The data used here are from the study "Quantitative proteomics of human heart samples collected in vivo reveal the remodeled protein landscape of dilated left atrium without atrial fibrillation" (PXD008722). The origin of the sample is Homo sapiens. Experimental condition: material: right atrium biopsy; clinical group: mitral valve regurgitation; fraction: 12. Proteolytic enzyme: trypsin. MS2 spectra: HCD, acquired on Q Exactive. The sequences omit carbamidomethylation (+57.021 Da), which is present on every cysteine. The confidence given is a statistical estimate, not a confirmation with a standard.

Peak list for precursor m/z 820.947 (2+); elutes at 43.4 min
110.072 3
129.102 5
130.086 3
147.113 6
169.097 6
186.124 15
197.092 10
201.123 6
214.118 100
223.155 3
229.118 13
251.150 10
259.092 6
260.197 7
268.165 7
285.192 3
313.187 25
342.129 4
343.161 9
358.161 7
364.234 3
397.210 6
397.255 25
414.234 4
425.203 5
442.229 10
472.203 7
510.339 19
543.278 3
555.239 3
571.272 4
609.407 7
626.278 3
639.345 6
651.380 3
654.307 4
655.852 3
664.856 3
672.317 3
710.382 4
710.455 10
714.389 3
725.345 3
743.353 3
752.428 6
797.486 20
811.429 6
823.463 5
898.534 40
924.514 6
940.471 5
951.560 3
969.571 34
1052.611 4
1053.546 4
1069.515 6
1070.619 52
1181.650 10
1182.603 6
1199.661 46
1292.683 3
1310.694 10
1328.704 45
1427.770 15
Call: VNVEETATSTVLHIK
Estimated probability: 0.99
Runners-up: none in contention
Chemical formula: C71H121N19O25
Calculated monoisotopic mass: 1639.8781 Da
Annotation:
* 214.118 = b2
* 1070.619 = y10
* 1199.661 = y11
* 1328.704 = y12
* 898.534 = y8
* 969.571 = y9
* 313.187 = b3
* 397.255 = y3
* 797.486 = y7
* 510.339 = y4
* 1427.770 = y13
* 186.124 = a2
* 229.118 = internal VE
* 251.150 = internal LH
* 1181.650 = y11-H2O
* 197.092 = b2-NH3
* 1310.694 = y12-H2O
* 710.455 = y6
* 442.229 = b4
* 343.161 = internal NVE
* 260.197 = y2
* 609.407 = y5
* 472.203 = internal NVEE
* 358.161 = internal VEE
* 259.092 = internal EE
* 147.113 = y1
* 201.123 = internal TV
* 129.102 = y1-H2O
* 425.203 = b4-NH3
* 654.307 = b6-H2O
* 1052.611 = y10-H2O
* 571.272 = b5
* 414.234 = a4
* 130.086 = y1-NH3
* 285.192 = a3
* 110.072 = immonium H
* 725.345 = b7-H2O
* 364.234 = internal LHI
* 543.278 = a5
* 223.155 = internal LH-CO
* 951.560 = y9-H2O
* 714.389 = y13++
* 743.353 = b7
* 655.852 = y12-H2O++
* 664.856 = y12++
* 672.317 = b6